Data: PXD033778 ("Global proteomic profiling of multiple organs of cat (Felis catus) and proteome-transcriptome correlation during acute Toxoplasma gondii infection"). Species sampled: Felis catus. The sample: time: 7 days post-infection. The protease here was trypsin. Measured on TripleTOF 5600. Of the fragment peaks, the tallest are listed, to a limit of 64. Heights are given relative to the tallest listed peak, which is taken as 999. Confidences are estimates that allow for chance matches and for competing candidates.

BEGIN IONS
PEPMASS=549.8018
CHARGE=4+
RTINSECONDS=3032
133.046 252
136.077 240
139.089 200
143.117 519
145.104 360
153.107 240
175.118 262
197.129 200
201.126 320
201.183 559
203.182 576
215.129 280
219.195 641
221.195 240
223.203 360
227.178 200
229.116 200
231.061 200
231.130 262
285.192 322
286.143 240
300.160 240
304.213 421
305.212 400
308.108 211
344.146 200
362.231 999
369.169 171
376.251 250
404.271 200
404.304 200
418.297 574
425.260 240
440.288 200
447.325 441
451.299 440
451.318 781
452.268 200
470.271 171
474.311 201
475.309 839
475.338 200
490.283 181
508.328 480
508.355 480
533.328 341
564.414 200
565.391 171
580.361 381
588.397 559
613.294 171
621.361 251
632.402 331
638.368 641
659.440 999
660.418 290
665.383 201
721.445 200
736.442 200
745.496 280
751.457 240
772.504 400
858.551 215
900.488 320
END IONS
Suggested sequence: (itraq8)-IGSDQDLGIELLNVLHR
Probability correct: 0.90
Mods: an iTRAQ 8-plex tag on the N-terminus | Calculated monoisotopic mass: 2195.2217 Da | Precursor error: -19.8 ppm | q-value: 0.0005 | From protein: HEAT repeat containing 5A (HEATR5A, A0ABI7ZBA1) | Taxon: Felis catus | Stretches of unproven order: S3-L11, N13-V14, L15-H16
Peak assignments:
  475.31 b2+
  638.37 y5+
  418.30 b1+
  447.33 a2+
  305.21 whole tag
  175.12 y1+
  425.26 y3+
  751.46 y6+